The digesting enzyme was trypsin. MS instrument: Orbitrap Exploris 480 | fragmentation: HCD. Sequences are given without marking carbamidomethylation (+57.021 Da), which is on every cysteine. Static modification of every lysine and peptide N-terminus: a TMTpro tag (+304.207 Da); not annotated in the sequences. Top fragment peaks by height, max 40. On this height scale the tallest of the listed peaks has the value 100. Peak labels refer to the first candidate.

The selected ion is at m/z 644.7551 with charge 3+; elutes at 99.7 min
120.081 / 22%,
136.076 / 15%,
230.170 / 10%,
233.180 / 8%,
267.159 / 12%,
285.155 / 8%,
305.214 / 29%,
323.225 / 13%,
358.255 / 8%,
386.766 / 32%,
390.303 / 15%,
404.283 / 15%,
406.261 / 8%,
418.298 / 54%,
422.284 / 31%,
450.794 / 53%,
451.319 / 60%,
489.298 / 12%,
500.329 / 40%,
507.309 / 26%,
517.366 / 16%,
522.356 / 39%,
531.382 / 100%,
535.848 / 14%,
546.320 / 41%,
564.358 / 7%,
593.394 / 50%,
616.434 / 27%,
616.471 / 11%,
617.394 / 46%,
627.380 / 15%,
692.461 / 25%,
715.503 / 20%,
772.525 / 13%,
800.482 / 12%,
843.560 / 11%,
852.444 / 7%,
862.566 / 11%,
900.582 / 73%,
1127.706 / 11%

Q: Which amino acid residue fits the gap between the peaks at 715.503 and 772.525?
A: Subtraction gives 57.022, which matches the residue mass of glycine (G) (57.021).

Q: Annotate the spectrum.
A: 285.155 [internal-VGAG]; 305.214 [intact tag]; 404.283 [b(1)]; 451.319 [y(1)]; 517.366 [b(2)]; 522.356 [y(2)]; 593.394 [y(3)]; 616.434 [b(3)]; 692.461 [y(4)]; 715.503 [b(4)]; 772.525 [b(5)]; 843.560 [b(6)]; 862.566 [y(6)]; 900.582 [b(7)]; 1127.706 [b(10)]

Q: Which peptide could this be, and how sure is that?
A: VIVVGAGVAGLVAAK
Reliability: near certain

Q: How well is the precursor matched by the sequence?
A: Calculation gives m/z 644.7549, hence an error of +0.3 ppm.